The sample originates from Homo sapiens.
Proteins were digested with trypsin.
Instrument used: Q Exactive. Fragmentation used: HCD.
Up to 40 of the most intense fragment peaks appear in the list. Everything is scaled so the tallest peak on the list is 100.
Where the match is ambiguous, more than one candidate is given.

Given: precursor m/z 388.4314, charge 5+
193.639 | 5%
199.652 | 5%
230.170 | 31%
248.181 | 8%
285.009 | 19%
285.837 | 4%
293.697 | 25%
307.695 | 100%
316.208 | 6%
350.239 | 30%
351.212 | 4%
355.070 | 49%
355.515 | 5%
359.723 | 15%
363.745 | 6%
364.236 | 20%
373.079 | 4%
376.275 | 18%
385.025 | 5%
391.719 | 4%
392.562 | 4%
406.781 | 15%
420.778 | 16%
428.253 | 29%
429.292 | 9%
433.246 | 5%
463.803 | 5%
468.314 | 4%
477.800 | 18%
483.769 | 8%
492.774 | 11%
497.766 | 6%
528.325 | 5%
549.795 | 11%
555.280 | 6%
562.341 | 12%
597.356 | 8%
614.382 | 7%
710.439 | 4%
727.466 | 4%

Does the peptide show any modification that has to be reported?
Yes, list a TMT 6/10/11-plex tag on the N-terminus and a TMT 6/10/11-plex tag on K12.

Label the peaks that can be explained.
y1 +K[TMT6plex] = 376.28; y3 +GE = 562.34; y4(2+) +R = 359.72; y5(2+) +H = 428.25; y5(3+) = 285.84; y6(2+) +E = 492.77; y7(2+) +N = 549.80; b1(2+) +[TMT6plex]-R = 193.64; b3 +VE = 614.38; b3(2+) = 307.70; b4 +I = 727.47; b4(2+) = 364.24; b5(2+) +L = 420.78; b6(2+) +N = 477.80; y4-NH3(2+) = 351.21; y6-H2O(2+) = 483.77; b2-NH3 = 468.31; b3-NH3 = 597.36; b4-NH3 = 710.44; prec-NH3(5+) = 385.03; cleaved tag = 230.17

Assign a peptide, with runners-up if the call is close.
[TMT6plex]-RVEILNEHRGEK[TMT6plex] (very high, 99%)

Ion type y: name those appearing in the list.
y1, y3, y4, y5, y6 and y7.

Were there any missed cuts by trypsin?
2; cleavage was missed after R1 and R9.